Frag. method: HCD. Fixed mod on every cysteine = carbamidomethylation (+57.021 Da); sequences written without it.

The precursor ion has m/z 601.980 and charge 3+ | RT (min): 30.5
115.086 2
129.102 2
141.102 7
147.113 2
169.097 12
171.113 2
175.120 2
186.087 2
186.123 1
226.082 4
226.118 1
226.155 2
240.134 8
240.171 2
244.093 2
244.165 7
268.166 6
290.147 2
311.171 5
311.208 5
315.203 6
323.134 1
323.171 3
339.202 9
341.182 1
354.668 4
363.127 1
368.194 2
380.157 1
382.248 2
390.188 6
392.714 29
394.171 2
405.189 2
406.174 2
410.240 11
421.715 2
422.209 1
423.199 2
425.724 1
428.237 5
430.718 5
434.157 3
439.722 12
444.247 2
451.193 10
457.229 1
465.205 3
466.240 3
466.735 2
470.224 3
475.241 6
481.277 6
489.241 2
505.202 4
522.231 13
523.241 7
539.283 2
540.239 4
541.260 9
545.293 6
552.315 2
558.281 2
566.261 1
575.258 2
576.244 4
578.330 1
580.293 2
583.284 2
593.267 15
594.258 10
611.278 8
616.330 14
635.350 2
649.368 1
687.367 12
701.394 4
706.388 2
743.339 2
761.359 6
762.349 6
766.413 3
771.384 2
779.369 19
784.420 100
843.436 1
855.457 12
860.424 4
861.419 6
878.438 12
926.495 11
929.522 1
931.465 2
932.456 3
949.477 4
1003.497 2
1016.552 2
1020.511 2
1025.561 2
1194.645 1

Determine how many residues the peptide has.
Number of residues: 20.

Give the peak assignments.
y1 +K (147.113) | y2 +P (244.165) | y3 +A (315.203) | y4 +E (444.247) | y5 +T (545.293) | y6 +A (616.330) | y7 +A (687.367) | y8 +P (784.420) | y8^2+ (392.714) | y9 +A (855.457) | y9^2+ (428.237) | y10 +A (926.495) | y11 +V (1025.561) | b2 +EN (244.093) | b6 (540.239) | b7 +A (611.278) | b9 +PA (779.369) | b10 +V (878.438) | b11 +A (949.477) | b12 +A (1020.511) | y1-18 (129.102) | y2-18 (226.155) | y8-18 (766.413) | b2-18 (226.082) | b4-18 (380.157) | b5-18 (451.193) | b6-18 (522.231) | b7-18 (593.267) | b7-17 (594.258) | b9-18 (761.359) | b9-17 (762.349) | b10-18 (860.424) | b10-17 (861.419) | b11-18 (931.465) | b11-17 (932.456) | a7 (583.284) | internal-PA-28 (141.102) | internal-PA (169.097) | internal-AV (171.113) | internal-GPA (226.118) | internal-PAA (240.134) | internal-PAV (268.166) | internal-PAAA (311.171) | internal-APAV (339.202) | internal-PAAT (341.182) | internal-PAVAA (410.240) | internal-PAATE (470.224) | internal-PAATEA (541.260)

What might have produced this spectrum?
ENGPAAAPAVAAPAATEAPK
Est. probability: 99%

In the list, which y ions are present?
y1, y2, y3, y4, y5, y6, y7, y8, y9, y10 and y11.

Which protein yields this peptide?
Spliceosome associated factor 3, U4/U6 recycling protein (SART3, Q15020), residues 931 to 950.

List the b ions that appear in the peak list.
b2, b6, b7, b9, b10, b11 and b12.